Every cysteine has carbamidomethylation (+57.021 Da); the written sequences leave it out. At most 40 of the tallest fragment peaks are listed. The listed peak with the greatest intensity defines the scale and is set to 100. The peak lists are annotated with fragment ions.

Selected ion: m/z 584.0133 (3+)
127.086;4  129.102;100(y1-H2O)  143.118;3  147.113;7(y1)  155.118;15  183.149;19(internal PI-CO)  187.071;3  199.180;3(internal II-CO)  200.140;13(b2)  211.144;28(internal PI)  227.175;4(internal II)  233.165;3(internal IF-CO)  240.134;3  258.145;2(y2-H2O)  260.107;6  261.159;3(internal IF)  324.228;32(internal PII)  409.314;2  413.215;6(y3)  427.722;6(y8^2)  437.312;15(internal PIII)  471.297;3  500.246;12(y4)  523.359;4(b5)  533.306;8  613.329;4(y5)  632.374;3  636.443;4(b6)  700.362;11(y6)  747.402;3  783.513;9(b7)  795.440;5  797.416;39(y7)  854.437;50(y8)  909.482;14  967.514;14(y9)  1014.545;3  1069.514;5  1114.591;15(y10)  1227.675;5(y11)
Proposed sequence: AKPIIIFLGPSLSHEK
Confidence: 99%
Molecular formula: C83H136N20O21; Calculated monoisotopic mass: 1749.0189 Da; Matched intensity: 84%; Protein match: Putative TfuA domain-containing protein (NVIE_013970, A0A060HR31); Location: 2-17; Residues whose order the peaks leave open: A1-K2, P3-I5, H14-E15

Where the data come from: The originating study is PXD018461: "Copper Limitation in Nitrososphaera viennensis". The biological material was derived from Nitrososphaera viennensis EN76. The sample: strain: EN76; material: cells; treatment: copper limitation (TETA chelator); time: 13 days; extract: TRIzol protein extract. The proteins underwent trypsin digestion. Note that the instrument was Q Exactive Plus. Fragment peaks have been charge-reduced to 1+ wherever their charge could be determined.